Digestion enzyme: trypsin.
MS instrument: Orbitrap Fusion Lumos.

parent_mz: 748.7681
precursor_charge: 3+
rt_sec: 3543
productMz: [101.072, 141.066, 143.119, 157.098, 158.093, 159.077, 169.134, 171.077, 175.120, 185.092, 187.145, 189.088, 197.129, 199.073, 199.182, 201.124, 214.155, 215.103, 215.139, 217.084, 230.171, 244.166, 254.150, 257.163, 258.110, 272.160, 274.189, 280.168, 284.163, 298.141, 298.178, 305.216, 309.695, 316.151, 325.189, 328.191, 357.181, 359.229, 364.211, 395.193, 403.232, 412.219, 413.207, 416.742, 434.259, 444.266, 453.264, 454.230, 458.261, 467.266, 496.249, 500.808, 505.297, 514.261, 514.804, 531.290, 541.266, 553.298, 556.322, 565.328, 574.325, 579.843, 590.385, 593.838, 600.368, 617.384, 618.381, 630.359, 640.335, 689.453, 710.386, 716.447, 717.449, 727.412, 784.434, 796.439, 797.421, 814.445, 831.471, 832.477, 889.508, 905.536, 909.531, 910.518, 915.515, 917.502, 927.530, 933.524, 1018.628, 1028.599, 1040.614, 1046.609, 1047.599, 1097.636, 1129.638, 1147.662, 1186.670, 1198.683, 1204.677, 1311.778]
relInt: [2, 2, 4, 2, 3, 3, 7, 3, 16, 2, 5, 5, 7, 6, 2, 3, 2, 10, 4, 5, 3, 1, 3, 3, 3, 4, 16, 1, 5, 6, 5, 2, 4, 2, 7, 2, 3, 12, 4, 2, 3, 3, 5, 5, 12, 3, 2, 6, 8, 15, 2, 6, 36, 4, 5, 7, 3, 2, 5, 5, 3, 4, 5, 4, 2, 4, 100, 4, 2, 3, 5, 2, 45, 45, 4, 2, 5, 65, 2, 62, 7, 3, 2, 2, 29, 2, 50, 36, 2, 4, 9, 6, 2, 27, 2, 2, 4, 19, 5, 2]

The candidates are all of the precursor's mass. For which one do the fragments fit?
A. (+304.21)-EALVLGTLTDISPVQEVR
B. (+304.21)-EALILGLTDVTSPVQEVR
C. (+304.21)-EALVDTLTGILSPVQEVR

Option C, (+304.21)-EALVDTLTGILSPVQEVR.

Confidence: 99%
Fragment assignments:
* 618.381 = b3
* 814.445 = y7
* 832.477 = b5
* 927.530 = y8
* 717.449 = b4
* 727.412 = y6
* 505.297 = b2
* 933.524 = b6
* 915.515 = b6-18
* 1097.636 = y10
* 1198.683 = y11
* 175.120 = y1
* 274.189 = y2
* 434.259 = b1
* 215.103 = int VD
* 1040.614 = y9
* 325.189 = int PVQ
* 197.129 = int PV
* 169.134 = int PV-28
* 531.290 = y4
* 199.073 = int DT-18
* 298.141 = int VDT-18
* 1046.609 = b7
* 454.230 = int PVQE
* 1204.677 = b9
* 217.084 = int DT
* 710.386 = y6-17
* 189.088 = int DT-28
* 298.178 = int LSP
* 590.385 = a3
* 284.163 = int SPV
* 797.421 = y7-17
* 187.145 = int TL-28
* 215.139 = int TL
* 630.359 = y5
* 272.160 = int LTG
* 1186.670 = b9-18
* 1028.599 = b7-18
* 364.211 = y6^2
* 514.261 = y4-17
* 689.453 = a4
* 254.150 = int LTG-18
* 158.093 = y1-17
* 201.124 = int LS
* 159.077 = int TG
* 257.163 = y2-17
* 357.181 = int VQE
* 403.232 = y3
* 412.219 = int SPVQ
* 258.110 = int QE
* 905.536 = a6
* 553.298 = int PVQEV
* 796.439 = y7-18
* 600.368 = b3-18
* 157.098 = int SP-28
* 316.151 = int VDT
* 1147.662 = b8
* 185.092 = int SP
* 1129.638 = b8-18
* 305.216 = tag ion
* 101.072 = immonium Q
* 1311.778 = y12
* 328.191 = int LVD
* 141.066 = int TG-18
* 280.168 = int LSP-18